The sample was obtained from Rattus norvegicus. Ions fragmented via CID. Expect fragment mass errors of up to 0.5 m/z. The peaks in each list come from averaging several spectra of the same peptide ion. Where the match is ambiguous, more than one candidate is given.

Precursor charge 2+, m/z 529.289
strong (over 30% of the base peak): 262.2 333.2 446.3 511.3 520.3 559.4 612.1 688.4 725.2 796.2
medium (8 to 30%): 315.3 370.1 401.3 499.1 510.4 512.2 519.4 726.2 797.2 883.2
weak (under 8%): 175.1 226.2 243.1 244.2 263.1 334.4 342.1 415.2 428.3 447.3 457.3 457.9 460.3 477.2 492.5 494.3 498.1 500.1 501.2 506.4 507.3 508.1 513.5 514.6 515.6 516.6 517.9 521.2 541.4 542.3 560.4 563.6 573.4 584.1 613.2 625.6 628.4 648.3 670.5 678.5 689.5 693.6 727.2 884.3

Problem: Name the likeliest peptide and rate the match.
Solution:
#1 C(+39.99)LIEILASR (firm, 99%)

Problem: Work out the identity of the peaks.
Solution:
- 175.1: y1
- 262.2: y2
- 315.3: y3-H2O
- 333.2: y3
- 342.1: a3
- 370.1: b3
- 401.3: y7++
- 428.3: y4-H2O
- 446.3: y4
- 447.3: y4 iso1
- 499.1: b4
- 500.1: b4 iso1
- 520.3: precursor-H2O++
- 541.4: y5-H2O
- 559.4: y5
- 560.4: y5 iso1
- 612.1: b5
- 613.2: b5 iso1
- 688.4: y6
- 689.5: y6 iso1
- 725.2: b6
- 726.2: b6 iso1
- 796.2: b7
- 797.2: b7 iso1
- 883.2: b8
- 884.3: b8 iso1

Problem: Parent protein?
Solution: Annexin A6 (Anxa6, P48037), residues 114 to 122 (other genes whose proteins hold it: 1).